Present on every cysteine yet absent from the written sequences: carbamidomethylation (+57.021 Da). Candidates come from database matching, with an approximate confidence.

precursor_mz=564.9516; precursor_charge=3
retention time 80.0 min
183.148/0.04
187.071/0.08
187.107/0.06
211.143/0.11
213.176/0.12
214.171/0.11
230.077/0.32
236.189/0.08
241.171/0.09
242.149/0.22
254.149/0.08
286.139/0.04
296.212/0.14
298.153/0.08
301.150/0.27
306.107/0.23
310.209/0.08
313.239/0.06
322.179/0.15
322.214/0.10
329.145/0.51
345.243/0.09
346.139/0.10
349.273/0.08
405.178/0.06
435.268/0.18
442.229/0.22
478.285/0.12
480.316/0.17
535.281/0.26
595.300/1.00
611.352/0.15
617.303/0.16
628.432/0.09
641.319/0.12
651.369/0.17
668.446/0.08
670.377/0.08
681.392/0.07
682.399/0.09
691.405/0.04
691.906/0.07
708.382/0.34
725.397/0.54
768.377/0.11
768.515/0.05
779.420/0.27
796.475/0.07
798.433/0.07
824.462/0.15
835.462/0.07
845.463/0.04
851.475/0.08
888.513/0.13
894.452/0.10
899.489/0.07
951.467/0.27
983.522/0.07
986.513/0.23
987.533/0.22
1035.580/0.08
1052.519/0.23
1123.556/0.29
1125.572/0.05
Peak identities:
* 595.300 = y4+
* 329.145 = b3+
* 708.382 = y5+
* 230.077 = b2+
* 1123.556 = y10+
* 779.420 = y6+
* 301.150 = a3+
* 951.467 = y8+
* 1052.519 = y9+
* 242.149 = internal IQ
* 442.229 = b4+
* 435.268 = y3+
* 617.303 = y11-H2O++
* 641.319 = b6+
* 894.452 = y7+
* 187.071 = internal DA
* 298.153 = y4++
Candidate: [+43.0058]-ADVIQATGDAICIFR
Match confidence: 0.99
Modifications: carbamylation on the N-terminus
Molecular formula: C72H117N21O24S
Precursor error: +1.7 ppm
Taxon: Homo sapiens
Order not fixed by the main ion series: A1-D2, I13-R15

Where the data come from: In terms of species, the sample is from Homo sapiens. Recorded for this sample: strain: BT-474; material: cultured breast cancer cells; extract: full proteome, hydrophilic strong anion exchange fractionation; fraction: 9. Digested with trypsin. How were the ions fragmented? By HCD.